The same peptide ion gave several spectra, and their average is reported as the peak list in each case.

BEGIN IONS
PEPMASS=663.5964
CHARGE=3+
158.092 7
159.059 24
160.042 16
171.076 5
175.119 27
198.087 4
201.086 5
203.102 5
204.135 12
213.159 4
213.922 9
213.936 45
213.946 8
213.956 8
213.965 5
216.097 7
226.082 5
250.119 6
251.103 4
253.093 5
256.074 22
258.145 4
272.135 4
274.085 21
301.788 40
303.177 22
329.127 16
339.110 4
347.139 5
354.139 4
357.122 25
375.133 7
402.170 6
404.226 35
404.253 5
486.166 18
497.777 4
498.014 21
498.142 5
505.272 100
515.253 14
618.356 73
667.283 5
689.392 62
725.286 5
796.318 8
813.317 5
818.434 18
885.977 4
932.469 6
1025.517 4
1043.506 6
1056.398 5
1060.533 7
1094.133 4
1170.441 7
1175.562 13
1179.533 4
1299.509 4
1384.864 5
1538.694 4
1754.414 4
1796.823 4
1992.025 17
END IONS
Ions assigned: [(175.119, "y1 +R"), (303.177, "y3 +GA"), (404.226, "y4 +T"), (505.272, "y5 +T"), (618.356, "y6 +L"), (689.392, "y7 +A"), (818.434, "y8 +E"), (932.469, "y9 +N"), (1060.533, "y10 +Q"), (1175.562, "y11 +D"), (216.097, "b2 +NT"), (158.092, "y1-NH3"), (1043.506, "y10-NH3"), (198.087, "b2-H2O"), (201.086, "internal EA"), (203.102, "internal TT")]
Plausible peptides:
1. NTEAT[Phospho]H[Phospho]DQNEALTTGAR, 0.80
2. NT[Phospho]EATH[Phospho]DQNEALTTGAR, 0.15
Same sequence; the site is what is uncertain.
Protein: Cytoskeleton protein RodZ (rodZ, P27434)

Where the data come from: The sample under study is from Escherichia coli. How were the ions fragmented? By HCD.